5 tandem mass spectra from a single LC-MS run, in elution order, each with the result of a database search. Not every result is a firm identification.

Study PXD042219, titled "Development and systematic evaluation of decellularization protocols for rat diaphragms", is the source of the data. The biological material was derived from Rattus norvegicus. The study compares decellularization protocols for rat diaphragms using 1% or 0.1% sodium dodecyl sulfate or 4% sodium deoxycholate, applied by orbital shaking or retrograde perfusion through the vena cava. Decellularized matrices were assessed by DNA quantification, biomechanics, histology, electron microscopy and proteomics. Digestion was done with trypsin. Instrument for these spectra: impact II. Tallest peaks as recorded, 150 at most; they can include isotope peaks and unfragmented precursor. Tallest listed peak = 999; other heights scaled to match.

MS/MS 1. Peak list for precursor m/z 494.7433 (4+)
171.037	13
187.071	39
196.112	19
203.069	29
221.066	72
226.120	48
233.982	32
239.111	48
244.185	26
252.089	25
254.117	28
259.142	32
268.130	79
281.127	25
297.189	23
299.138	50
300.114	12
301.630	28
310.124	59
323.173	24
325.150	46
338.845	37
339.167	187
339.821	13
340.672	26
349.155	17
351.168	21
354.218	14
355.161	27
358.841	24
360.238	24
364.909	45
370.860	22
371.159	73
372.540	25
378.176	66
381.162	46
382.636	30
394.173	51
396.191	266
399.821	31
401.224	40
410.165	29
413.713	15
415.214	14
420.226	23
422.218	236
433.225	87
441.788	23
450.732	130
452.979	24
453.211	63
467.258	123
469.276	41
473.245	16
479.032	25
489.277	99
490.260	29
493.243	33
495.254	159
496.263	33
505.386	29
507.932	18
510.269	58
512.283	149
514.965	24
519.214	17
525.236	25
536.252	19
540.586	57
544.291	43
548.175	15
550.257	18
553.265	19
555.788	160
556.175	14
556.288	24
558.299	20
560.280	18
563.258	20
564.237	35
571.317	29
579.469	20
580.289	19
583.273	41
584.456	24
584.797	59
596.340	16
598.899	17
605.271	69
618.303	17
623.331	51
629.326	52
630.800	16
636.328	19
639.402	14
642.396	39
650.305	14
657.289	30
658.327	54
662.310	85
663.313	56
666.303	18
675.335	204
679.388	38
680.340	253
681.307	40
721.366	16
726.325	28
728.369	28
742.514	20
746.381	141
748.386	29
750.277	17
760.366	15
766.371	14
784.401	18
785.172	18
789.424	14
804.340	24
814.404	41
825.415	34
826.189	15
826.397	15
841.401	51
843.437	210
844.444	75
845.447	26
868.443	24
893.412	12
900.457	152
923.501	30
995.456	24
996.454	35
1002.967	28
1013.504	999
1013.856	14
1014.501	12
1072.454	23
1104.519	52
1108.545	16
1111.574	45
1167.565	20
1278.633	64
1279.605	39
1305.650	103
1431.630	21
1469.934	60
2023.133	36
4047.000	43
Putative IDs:
1) GEP[Oxidation]GPAGVQGPP[Oxidation]GPAGEEGKR (leaning)
Labelled peaks: y10 1013.504, QGPP[Oxidation] internal 396.191, y8^2 422.218, y8 843.437, y6 675.335, P[Oxidation]GPA internal 339.167, y11^2 555.788, P[Oxidation]GPAGV internal 495.254, y9 900.457, y7 746.381, y9^2 450.732, y4 489.277, P[Oxidation]GP internal 268.130, y8 iso1 844.444, y13-NH3 1278.633, PAGVQG internal 510.269, y6-NH3 658.327, GPA internal 226.120, GPP[Oxidation]G internal 325.150, b8 681.307, b2 187.071, b7-H2O 564.237, y8-H2O 825.415, PP[Oxidation]GPAG internal 493.243, y7-H2O 728.369, PAGE internal 355.161, y8 iso2 845.447, b6 525.236, y11^2 iso1 556.288, y3 360.238, y11^3 370.860, y12 1167.565, y8-NH3 826.397, y8-NH3^2 413.713, b3 300.114, y10 iso1 1014.501

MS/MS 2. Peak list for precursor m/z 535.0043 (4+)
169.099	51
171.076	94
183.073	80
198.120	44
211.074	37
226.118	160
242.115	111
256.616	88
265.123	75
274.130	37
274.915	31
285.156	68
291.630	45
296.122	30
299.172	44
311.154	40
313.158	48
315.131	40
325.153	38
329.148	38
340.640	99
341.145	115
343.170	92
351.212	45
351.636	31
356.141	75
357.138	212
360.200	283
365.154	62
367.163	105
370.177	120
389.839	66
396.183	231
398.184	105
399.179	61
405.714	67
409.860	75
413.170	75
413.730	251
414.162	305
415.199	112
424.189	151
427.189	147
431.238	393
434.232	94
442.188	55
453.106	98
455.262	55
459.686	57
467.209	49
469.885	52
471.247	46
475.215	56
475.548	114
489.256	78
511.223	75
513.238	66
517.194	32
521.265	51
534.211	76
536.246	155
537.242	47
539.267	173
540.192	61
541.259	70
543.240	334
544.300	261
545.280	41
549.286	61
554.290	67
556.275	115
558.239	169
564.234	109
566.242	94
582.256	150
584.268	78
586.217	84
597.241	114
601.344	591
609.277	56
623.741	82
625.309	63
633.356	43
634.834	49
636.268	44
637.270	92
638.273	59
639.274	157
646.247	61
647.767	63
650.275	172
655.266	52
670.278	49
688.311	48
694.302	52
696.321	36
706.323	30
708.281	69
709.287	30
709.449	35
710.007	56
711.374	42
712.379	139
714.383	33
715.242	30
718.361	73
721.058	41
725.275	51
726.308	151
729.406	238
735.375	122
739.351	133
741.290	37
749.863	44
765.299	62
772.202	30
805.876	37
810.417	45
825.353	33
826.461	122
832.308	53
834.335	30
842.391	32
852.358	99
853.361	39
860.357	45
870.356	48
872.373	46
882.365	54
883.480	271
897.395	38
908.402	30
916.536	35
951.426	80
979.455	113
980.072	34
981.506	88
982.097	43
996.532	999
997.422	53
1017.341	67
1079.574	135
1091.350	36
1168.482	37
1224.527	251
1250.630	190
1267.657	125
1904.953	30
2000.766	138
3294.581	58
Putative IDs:
1) GSP[Oxidation]GADGPAGSP[Oxidation]GTP[Oxidation]GPQGIAGQR (tentative)
2) GSPGADGP[Oxidation]AGSP[Oxidation]GTP[Oxidation]GPQGIAGQR (doubtful)
The fragments leave the site open.
Labelled peaks for the first candidate: y10 996.532, y6 601.344, y4 431.238, P[Oxidation]GADG internal 414.162, y3 360.200, y9 883.480, y8^2 413.730, y7 729.406, y13-NH3 1250.630, GPA internal 226.118, b9 726.308, y7-NH3 712.379, y11-H2O 1079.574, y13 1267.657, y8 826.461, ADGP internal 341.145, P[Oxidation]GA internal 242.115, b11-H2O 852.358, y3-NH3 343.170, b8-H2O 637.270, b9-H2O 708.281, y13-H2O^2 625.309, y11^2 549.286, b8-H2O iso1 638.273, b8 655.266, b11 870.356, QGI internal 299.172, b4 315.131, b11-H2O iso1 853.361, SP[Oxidation]GA internal 329.148, b9-H2O iso1 709.287

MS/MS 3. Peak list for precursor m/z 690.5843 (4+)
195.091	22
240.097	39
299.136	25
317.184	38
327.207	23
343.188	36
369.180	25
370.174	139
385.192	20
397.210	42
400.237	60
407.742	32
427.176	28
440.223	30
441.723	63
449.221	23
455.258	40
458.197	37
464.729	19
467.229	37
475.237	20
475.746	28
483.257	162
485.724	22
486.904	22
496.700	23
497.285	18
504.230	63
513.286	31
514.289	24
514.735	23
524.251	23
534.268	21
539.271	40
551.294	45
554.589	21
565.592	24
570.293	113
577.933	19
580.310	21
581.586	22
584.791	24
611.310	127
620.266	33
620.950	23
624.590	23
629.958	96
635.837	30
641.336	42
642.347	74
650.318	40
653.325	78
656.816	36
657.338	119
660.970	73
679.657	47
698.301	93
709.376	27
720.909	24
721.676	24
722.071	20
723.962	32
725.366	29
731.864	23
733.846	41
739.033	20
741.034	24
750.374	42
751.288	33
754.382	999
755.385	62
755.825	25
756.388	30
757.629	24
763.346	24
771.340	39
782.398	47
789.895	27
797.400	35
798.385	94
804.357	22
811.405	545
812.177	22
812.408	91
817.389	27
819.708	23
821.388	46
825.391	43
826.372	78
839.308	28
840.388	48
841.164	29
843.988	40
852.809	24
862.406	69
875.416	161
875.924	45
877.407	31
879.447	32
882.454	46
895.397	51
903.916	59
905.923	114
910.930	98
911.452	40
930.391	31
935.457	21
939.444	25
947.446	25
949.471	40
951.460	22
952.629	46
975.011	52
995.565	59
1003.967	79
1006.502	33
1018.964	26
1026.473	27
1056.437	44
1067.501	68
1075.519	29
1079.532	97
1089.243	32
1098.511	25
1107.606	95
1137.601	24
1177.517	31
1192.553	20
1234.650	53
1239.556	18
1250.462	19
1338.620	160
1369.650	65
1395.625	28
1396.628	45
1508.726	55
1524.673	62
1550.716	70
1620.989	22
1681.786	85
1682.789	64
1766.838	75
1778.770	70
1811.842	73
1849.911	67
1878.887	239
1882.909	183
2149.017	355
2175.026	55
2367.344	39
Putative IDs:
1) GAP[Oxidation]GAIGAP[Oxidation]GPAGASGDRGEAGAAGPSGP[Oxidation]AGPR (tentative)
2) GAP[Oxidation]GAIGAP[Oxidation]GPAGASGDRGEAGAAGPSGPAGP[Oxidation]R (doubtful)
3) GAP[Oxidation]GAIGAPGP[Oxidation]AGASGDRGEAGAAGPSGP[Oxidation]AGPR (doubtful)
The fragments leave the site open.
Labelled peaks for the first candidate: y8 754.382, y9 811.405, y25 2149.017, b6 483.257, b21^2 875.416, b5 370.174, b8 611.310, y7 657.338, y21^2 905.923, y6 570.293, y18^2 798.385, y9 iso1 812.408, y10^2 441.723, y8 iso1 755.385, y4 400.237, b22^2 903.916, b22-NH3^2 895.397, y10 882.454, b21^2 iso1 875.924, y9-H2O^2 397.210, b12 949.471, P[Oxidation]GPAGA internal 467.229, y28^3 797.400, b13 1006.502, y5 513.286, y20^2 877.407, y8 iso2 756.388, y8-NH3^2 369.180, b4 299.136, b23^2 939.444, y11-H2O 935.457, y14-H2O 1192.553, y16^3 475.237

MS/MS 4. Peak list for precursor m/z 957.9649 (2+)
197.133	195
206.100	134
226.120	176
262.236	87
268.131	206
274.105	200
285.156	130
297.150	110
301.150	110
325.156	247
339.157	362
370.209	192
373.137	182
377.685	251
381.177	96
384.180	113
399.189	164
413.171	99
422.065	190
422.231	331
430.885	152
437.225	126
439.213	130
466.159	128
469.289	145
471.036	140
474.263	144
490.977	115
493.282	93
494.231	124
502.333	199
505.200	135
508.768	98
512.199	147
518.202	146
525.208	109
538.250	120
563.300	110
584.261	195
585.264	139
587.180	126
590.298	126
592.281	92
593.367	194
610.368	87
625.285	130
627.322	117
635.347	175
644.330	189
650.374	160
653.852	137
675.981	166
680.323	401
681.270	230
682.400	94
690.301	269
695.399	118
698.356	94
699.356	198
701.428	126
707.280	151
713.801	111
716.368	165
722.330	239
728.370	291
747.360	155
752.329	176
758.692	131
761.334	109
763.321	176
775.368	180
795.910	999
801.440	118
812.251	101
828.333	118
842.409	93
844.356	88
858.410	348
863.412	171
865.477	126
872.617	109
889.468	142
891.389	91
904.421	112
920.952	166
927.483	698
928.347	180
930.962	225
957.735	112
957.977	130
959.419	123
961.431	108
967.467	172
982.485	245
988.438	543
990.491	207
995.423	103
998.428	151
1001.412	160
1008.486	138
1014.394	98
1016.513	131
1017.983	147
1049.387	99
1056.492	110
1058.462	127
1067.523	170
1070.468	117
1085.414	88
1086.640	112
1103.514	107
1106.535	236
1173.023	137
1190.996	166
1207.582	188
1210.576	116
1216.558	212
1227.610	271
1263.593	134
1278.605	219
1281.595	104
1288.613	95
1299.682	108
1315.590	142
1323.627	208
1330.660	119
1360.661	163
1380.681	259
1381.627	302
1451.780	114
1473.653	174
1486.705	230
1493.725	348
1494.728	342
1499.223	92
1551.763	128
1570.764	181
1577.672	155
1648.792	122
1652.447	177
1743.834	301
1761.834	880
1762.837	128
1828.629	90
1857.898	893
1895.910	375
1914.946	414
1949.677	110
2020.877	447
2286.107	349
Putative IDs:
1) GPP[Oxidation]GPP[Oxidation]GPP[Oxidation]GEP[Oxidation]GLP[Oxidation]GIEGR (doubtful)
Labelled peaks: y19 1857.898, y9 927.483, b11 988.438, y15 1493.725, y15 iso1 1494.728, y18-NH3 1743.834, y14 1380.681, b4 325.156, b3 268.131, y6 644.330, y19-NH3^2 920.952, y15^2 747.360, y4 474.263, y6-NH3 627.322, b7 592.281

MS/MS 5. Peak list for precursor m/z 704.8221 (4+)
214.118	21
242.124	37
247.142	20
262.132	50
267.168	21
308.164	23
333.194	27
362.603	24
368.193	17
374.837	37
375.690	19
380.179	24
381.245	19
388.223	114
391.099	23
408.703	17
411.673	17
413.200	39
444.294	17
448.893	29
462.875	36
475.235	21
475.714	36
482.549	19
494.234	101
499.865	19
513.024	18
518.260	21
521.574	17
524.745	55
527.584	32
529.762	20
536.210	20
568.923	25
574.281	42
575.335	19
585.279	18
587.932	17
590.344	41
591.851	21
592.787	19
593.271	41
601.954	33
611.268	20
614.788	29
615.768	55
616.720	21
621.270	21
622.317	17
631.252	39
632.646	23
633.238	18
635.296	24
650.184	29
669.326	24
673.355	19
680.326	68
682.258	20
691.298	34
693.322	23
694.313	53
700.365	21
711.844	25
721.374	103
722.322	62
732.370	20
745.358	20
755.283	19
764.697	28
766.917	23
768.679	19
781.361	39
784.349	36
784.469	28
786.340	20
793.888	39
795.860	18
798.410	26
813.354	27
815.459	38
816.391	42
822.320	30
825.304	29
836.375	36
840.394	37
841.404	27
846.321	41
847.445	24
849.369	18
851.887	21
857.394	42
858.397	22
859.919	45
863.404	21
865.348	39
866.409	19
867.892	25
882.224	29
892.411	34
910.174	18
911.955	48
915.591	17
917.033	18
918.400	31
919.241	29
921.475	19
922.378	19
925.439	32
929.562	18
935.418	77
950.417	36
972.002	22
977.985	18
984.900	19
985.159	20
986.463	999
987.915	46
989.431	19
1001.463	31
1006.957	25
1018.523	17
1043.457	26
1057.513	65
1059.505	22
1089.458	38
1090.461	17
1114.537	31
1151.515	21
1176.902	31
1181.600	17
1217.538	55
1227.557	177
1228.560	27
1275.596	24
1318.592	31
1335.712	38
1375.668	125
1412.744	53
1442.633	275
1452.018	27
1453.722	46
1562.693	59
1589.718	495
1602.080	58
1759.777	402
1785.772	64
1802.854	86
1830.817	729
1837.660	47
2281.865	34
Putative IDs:
1) GGP[Oxidation]GERGEHGPP[Oxidation]GPAGFP[Oxidation]GAP[Oxidation]GQNGEP[Oxidation]GAK (doubtful)
Labelled peaks: y10 986.463, b20 1830.817, b17 1589.718, b19 1759.777, b16 1442.633, y13 1227.557, y4 388.223, y11 1057.513, b13 1217.538, y8 816.391, y6 574.281, b10^2 475.714, b10 950.417, y20-NH3^2 925.439, y12 1114.537, y13 iso1 1228.560, b15^2 693.322, b18^2 851.887, y8^2 408.703